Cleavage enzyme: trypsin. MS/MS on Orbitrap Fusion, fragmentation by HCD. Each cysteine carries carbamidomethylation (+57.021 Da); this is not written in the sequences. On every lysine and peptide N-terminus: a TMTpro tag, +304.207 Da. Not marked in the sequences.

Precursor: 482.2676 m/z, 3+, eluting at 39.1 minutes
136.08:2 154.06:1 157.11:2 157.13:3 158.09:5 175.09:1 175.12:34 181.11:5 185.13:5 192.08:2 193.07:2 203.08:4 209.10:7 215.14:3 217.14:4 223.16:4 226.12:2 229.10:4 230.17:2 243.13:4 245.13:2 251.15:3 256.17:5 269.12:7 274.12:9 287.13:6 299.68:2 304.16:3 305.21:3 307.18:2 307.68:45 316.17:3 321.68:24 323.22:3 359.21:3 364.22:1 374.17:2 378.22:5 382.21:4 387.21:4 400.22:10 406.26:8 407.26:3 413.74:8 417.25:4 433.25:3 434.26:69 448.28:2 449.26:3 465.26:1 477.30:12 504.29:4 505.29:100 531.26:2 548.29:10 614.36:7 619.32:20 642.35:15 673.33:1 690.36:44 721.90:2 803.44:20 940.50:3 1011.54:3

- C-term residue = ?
  Arginine, R.

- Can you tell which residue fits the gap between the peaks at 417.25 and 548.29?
  For a gap of 131.04, the match is methionine (M), with residue mass 131.04.

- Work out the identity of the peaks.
  175.12,y(1) +R
304.16,y(2) +E
417.25,y(3) +L
548.29,y(4) +M
619.32,y(5) +A
690.36,y(6) +A
803.44,y(7) +L
940.50,y(8) +H
1011.54,y(9) +A
434.26,b(1) +E
505.29,b(2) +A
642.35,b(3) +H
321.68,b(3)++
378.22,b(4)++ +L
413.74,b(5)++ +A
449.26,b(6)++ +A
157.11,y(1)-H2O
158.09,y(1)-NH3
287.13,y(2)-NH3
400.22,y(3)-NH3
531.26,y(4)-NH3
673.33,y(6)-NH3
406.26,a(1)
477.30,a(2)
614.36,a(3)
157.13,internal LA-CO
175.09,internal AM-CO
181.11,internal AH-CO
185.13,internal LA
203.08,internal AM
209.10,internal AH
215.14,internal LE-CO
217.14,internal ML-CO
223.16,internal HL-CO
243.13,internal LE
245.13,internal ML
251.15,internal HL
256.17,internal LAA
274.12,internal AAM
316.17,internal AML
374.17,internal MLE
387.21,internal LAAM
305.21,whole tag

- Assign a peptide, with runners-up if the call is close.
  EAHLAAMLER, very high

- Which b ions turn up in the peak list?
  b1, b2, b3, b4, b5 and b6.

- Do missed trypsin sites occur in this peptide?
  None.

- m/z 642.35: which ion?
  m/z 642.35: b(3), the first 3 residues (EAH), charge 1+.